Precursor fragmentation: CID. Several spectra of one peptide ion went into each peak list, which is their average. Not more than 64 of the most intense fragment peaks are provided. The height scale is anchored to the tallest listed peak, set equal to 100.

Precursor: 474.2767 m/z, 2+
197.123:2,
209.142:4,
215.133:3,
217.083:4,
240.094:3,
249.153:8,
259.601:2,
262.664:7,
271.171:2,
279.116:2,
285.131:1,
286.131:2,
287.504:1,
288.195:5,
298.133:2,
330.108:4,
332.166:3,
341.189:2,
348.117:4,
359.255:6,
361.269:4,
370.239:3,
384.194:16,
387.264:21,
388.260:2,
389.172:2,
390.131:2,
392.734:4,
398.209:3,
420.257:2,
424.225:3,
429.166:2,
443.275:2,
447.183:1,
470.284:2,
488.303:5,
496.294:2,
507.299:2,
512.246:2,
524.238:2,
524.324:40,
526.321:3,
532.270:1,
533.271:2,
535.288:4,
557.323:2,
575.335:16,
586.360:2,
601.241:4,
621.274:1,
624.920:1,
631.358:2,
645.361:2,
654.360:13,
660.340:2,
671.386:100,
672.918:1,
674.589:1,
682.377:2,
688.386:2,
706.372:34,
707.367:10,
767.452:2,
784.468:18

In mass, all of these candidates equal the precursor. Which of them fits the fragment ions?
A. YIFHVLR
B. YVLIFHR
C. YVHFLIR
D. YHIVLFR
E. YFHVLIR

Answer: A

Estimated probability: 0.99
Peak annotations:
mz,ion
249.15,a2
262.66,y4 2+
271.17,y2-NH3
285.13,internal-FH
288.20,y2
370.24,y3-NH3
384.19,internal-FHV
387.26,y3
388.26,y3 isotope
392.73,y6 2+
398.21,internal-IFH
507.30,y4-NH3
524.32,y4
654.36,y5-NH3
660.34,b5
671.39,y5
767.45,y6-NH3
784.47,y6